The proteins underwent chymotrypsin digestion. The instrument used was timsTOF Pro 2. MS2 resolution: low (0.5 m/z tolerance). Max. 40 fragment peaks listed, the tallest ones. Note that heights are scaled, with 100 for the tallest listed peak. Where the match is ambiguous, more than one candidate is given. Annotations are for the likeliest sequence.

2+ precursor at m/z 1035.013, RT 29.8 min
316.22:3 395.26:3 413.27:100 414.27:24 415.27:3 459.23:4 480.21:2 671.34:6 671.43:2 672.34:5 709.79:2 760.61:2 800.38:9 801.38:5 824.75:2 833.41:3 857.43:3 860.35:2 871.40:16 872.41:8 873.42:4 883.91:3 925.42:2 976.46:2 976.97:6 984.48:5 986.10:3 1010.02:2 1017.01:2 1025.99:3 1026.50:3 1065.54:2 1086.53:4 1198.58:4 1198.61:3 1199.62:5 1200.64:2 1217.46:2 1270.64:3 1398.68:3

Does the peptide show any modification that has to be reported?
Modifications to report: none.

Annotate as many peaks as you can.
{"y3+": 316.22, "y4+": 413.27, "y6+": 671.34, "y7+": 800.38, "y8+": 871.40, "b4+": 459.23, "b7+": 857.43, "b10+": 1198.58, "b12+": 1398.68, "y4-H2O+": 395.26, "y10-H2O+": 1065.54, "p-H2O++": 1025.99, "y4+ isotope": 414.27, "y7+ isotope": 801.38, "y8+ isotope": 872.41}

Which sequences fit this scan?
TEEVLEREVIAEEEPPTV (0.99)

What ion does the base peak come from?
At m/z 413.27 the ion is y4+, which denotes the last 4 residues (PPTV), charge 1+.